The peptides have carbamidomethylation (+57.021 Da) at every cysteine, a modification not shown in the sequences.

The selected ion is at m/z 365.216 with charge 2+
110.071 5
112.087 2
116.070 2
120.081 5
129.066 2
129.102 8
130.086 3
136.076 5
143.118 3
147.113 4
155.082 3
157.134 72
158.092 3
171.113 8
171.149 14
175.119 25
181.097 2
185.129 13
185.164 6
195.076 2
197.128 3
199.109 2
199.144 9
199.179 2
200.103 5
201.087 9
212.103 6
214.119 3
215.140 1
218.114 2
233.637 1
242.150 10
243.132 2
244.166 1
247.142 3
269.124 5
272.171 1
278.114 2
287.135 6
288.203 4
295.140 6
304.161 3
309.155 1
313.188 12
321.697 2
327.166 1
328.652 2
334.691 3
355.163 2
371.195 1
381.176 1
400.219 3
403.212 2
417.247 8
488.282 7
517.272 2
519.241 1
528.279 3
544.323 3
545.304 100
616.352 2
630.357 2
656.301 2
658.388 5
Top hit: ALGAIQ(deam)R, probability 0.99
PTMs: deamidation on Q6
Formula: C31H56N10O10
Share of listed intensity explained: 66%
Bond coverage: 6 of 6
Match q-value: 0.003
Taxon: Homo sapiens
Order not fixed by the main ion series: none
Ions assigned: 175.119 is y1; 304.161 is y2; 417.247 is y3; 488.282 is y4; 545.304 is y5; 658.388 is y6; 185.129 is b2; 242.150 is b3; 313.188 is b4; 158.092 is y1-17; 287.135 is y2-17; 400.219 is y3-17; 528.279 is y5-17; 157.134 is a2; 129.066 is internal GA; 143.118 is internal LG-28; 171.113 is internal LG; 215.140 is internal IQ(deam)-28; 243.132 is internal IQ(deam); 371.195 is internal GAIQ(deam); 112.087 is imm(R-17)

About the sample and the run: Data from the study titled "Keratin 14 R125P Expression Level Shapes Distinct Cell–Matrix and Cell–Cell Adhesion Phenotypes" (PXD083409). The biological material was derived from Homo sapiens. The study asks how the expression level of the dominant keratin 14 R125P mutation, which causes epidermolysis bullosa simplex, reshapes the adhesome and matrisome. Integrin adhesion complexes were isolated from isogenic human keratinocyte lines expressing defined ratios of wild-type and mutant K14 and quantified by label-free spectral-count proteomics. Conditions of this sample: material: integrin adhesion complexes from keratinocytes; time: 72 h culture; extract: DTBP-crosslinked integrin adhesion complex isolation, in-gel trypsin digestion. Peptides were produced with trypsin as the protease. Spectra from Q Exactive HF.